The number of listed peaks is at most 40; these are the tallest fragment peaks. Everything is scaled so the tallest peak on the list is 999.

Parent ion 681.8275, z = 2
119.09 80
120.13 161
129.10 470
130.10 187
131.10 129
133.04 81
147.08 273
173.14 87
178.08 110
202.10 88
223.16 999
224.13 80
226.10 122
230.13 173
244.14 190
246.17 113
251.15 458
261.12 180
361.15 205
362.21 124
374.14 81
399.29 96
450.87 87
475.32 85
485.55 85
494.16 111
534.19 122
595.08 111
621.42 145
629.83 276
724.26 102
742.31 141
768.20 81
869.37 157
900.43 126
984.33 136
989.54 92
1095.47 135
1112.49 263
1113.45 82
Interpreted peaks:
147.08 y1 +K
261.12 y2 +N
374.14 y3 +L
534.19 y4 +C[Carbamidomethyl]
768.20 y6 +FS
869.37 y7 +T
984.33 y8 +D
1112.49 y9 +Q
251.15 b2 +HI
494.16 b4 +QD
742.31 b6 +TF
129.10 y1-18
244.14 y2-17
1095.47 y9-17
361.15 b3-18
724.26 b6-18
223.16 a2
120.13 Imm-F
1113.45 y9 iso1
Candidate peptides:
#1 HIQDTFSC[Carbamidomethyl]LNK, near certain, 99%
Modifications: carbamidomethylation on C8
Theoretical neutral mass: 1361.6398 Da
Share of listed intensity explained: 64%
Cleavages seen: 9 of 10
Residues whose order the peaks leave open: H1-I2

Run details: The sample originates from Plasmodium berghei anka. Conditions of this sample: strain: ANKA. Fragment tolerance: 0.5 m/z.